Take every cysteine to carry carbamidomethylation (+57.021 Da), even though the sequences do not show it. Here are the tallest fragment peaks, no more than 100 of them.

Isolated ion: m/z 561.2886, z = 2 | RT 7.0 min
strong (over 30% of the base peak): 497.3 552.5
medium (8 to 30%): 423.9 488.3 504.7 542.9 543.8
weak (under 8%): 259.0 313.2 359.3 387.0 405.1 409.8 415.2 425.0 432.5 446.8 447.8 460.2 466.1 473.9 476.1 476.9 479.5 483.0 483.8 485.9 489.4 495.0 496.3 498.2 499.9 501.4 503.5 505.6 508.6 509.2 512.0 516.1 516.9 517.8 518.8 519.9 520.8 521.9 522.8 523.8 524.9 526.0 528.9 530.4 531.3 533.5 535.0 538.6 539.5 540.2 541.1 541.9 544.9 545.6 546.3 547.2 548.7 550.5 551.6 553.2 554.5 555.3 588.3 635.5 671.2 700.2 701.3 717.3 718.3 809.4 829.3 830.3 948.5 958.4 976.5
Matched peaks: 423.9 = b(6)++, 488.3 = b(7)++, 829.3 = b(6)-NH3, 552.5 = p-H2O++, 830.3 = b(6)-NH3 iso1
Best match: RRQFEEEK
Match probability: 80%
Not ruled out: EEHTQPKPR (confidence 15%)
Measured neutral mass: 1120.563 Da

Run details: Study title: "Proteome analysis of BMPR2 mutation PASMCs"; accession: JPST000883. Species sampled: Mus musculus. Recorded for this sample: material: pulmonary artery smooth muscle cells; genotype: BMPR2 mutant, PERK conditional knockout; treatment: hypoxia. Proteins were subjected to digestion with trypsin. The instrument in this experiment was Orbitrap Fusion ETD. Fragments were measured at unit resolution, so match them within 0.5 m/z.